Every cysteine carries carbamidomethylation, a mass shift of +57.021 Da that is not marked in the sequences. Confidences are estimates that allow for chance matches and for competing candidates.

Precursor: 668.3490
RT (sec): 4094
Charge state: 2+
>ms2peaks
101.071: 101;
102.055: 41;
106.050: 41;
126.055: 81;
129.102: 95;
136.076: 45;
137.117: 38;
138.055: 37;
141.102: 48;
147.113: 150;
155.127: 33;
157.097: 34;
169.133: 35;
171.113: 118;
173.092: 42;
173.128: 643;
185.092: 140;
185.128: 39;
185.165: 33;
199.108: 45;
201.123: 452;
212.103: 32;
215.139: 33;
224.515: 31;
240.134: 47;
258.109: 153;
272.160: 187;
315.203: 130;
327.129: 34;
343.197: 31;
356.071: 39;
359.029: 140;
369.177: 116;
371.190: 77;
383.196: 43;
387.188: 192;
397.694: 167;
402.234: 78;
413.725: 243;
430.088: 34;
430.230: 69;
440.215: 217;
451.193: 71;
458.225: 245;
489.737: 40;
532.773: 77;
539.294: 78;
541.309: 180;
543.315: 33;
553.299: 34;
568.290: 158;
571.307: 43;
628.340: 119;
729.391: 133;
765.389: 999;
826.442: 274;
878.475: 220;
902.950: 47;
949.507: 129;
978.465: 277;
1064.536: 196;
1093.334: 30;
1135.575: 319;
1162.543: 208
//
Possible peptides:
* SLADALPEHSPAK, secure, 99%
Elemental formula: C58H94N16O20 | Theoretical neutral mass: 1334.6830 Da | Mass error: +0.3 ppm | Backbone bonds with an ion: 9 of 12 | Protein match: MAPK-interacting and spindle-stabilizing protein-like (MAPK1IP1L, Q8NDC0) | Location: 6-18
Fragment ions: y7 (765.39), a2 (173.13), b2 (201.12), y11 (1135.58), b5 (458.23), y8 (878.48), b5-H2O (440.22), y10 (1064.54), b4 (387.19), b3 (272.16), y11^2+ (568.29), int ADA (258.11), y1 (147.11), int SP (185.09), y3 (315.20), y9 (949.51), b4-H2O (369.18), y1-H2O (129.10), y4 (402.23), y5 (539.29), y10^2+ (532.77), int LADA (371.19), int PEHS (451.19), a5 (430.23), b6 (571.31), y7^2+ (383.20), imm(E) (102.06), int LA (185.13), int SP-CO (157.10), b6-H2O (553.30), a6 (543.32)

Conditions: The sample comes from Homo sapiens. Sample conditions: material: cells; strain: 143B.TK- and its rho0 derivative (mixed); method: SILAC labelling, Q Exactive; silac mix: rho0 cells versus parental 143B.TK- cells. Fragmentation was carried out by HCD.